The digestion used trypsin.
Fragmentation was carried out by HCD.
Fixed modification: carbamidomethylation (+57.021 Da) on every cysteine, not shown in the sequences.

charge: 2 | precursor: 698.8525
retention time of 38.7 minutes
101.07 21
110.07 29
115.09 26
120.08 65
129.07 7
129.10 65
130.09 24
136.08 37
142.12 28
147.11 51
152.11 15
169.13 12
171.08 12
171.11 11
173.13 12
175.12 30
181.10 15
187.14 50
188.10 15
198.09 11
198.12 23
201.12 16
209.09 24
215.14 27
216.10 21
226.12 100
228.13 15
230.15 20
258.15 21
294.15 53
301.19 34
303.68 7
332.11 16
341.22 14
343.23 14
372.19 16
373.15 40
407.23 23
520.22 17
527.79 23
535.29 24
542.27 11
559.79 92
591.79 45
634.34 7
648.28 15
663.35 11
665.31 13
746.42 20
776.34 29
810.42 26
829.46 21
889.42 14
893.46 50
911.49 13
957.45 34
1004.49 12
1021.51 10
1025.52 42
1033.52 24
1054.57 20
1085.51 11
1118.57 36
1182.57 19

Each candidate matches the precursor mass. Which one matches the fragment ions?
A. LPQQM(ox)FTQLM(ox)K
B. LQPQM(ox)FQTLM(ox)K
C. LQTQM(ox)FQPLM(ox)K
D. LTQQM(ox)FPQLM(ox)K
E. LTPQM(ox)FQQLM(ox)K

Option: E; peptide: LTPQM(ox)FQQLM(ox)K. Number of matched b and y ions: 4 for A, 4 for B, 3 for C, 7 for D and 11 for E.

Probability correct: 0.99
Peak assignments:
101.07	imm. Q
120.08	imm. F
129.10	y_1-H2O
130.09	y_1-NH3
147.11	y_1
187.14	a_2
215.14	b_2
230.15	y_2-CH4SO
294.15	y_2
343.23	y_3-CH4SO
373.15	int. PQM(ox)
407.23	y_3
520.22	int. PQM(ox)F
535.29	y_4
559.79	y_9-CH4SO^2
591.79	y_9^2
648.28	int. PQM(ox)FQ
663.35	y_5
746.42	y_6-CH4SO
776.34	int. PQM(ox)FQQ
810.42	y_6
893.46	y_7-CH4SO
957.45	y_7
1085.51	y_8
1118.57	y_9-CH4SO
1182.57	y_9